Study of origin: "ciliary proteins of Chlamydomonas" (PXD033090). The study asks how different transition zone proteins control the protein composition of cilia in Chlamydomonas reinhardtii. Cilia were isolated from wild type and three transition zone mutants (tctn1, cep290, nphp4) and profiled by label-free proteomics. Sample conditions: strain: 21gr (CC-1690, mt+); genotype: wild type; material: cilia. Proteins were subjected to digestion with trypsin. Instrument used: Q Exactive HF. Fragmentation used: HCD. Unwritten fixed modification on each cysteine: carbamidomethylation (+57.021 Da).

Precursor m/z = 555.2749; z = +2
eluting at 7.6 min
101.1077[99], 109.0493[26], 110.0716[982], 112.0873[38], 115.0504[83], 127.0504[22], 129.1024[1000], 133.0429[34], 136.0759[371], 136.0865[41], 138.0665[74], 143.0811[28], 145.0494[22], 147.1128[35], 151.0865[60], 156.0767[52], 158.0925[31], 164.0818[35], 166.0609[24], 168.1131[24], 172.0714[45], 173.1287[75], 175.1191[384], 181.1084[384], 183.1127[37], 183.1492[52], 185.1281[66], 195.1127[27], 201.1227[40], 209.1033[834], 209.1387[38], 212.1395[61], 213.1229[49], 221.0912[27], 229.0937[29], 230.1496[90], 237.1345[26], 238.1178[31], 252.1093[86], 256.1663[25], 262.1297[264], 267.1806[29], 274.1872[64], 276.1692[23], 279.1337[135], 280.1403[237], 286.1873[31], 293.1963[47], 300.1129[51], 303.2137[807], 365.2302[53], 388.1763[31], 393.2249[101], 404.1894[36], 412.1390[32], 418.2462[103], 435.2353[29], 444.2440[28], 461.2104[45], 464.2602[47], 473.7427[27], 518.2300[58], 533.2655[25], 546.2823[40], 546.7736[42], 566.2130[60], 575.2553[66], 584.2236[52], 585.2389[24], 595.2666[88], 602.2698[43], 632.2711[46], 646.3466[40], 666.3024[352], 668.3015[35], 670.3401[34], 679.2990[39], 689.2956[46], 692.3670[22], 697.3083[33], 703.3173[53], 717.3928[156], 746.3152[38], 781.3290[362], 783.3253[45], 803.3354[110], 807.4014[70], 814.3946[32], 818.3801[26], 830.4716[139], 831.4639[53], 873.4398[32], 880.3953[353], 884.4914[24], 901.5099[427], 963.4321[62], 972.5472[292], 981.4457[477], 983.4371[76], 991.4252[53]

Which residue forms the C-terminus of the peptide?
The residue is tyrosine (Y).

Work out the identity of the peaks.
279.1337: y2 | 435.2353: y3 | 595.2666: y4 | 666.3024: y5 | 781.3290: y6 | 880.3953: y7 | 981.4457: y8 | 230.1496: b2 | 444.2440: b4 | 963.4321: y8-H2O | 212.1395: b2-H2O | 213.1229: b2-NH3 | 814.3946: b7-NH3 | 101.1077: a1 | 388.1763: ACR internal | 112.0873: imm. R-NH3 | 133.0429: imm. C(cam) | 136.0759: imm. Y

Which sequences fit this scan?
KTVDACRPY - 99%

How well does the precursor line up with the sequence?
Calc. m/z 555.2740, error +1.5 ppm.

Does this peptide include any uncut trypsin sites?
1 skipped, after K1.